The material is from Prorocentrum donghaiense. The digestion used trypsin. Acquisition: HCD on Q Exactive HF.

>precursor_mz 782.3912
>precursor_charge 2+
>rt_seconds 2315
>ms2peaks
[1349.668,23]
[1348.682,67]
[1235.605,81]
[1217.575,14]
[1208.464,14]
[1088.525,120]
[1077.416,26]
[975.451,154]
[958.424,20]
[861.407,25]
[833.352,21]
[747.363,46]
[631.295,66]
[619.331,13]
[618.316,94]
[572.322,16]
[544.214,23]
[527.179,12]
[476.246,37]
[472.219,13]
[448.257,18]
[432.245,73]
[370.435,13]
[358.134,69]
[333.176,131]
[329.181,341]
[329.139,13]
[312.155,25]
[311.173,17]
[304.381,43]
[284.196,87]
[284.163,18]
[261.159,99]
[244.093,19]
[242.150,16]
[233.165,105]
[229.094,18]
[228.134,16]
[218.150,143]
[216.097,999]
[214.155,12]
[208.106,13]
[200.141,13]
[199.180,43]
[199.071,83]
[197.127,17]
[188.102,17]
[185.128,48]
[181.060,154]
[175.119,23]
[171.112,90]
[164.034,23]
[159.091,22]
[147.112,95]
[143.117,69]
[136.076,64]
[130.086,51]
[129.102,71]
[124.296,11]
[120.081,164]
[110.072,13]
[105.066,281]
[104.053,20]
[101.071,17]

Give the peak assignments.
y1: 147.112
y2: 218.150
y3: 333.176
y4: 432.245
y5: 618.316
y6: 747.363
y7: 861.407
y8: 975.451
y9: 1088.525
y10: 1235.605
y11: 1348.682
b2: 216.097
b3: 329.181
b4: 476.246
y1-H2O: 129.102
y1-NH3: 130.086
y2-H2O: 200.141
y8-NH3: 958.424
y10-H2O: 1217.575
b2-NH3: 199.071
b3-H2O: 311.173
b3-NH3: 312.155
a2: 188.102
a4: 448.257
int(QL-CO): 214.155
int(IN): 228.134
int(NN): 229.094
int(LF-CO): 233.165
int(QL): 242.150
int(NE): 244.093
int(LF): 261.159
int(NNE): 358.134
int(WVDA): 472.219
int(NNEW): 544.214
imm Q: 101.071
imm F: 120.081
imm W: 159.091

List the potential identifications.
SQLFINNEWVDAK 99%

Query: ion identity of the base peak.
The peak at m/z 216.097 belongs to b2, i.e. the first 2 residues (SQ), charge 1+.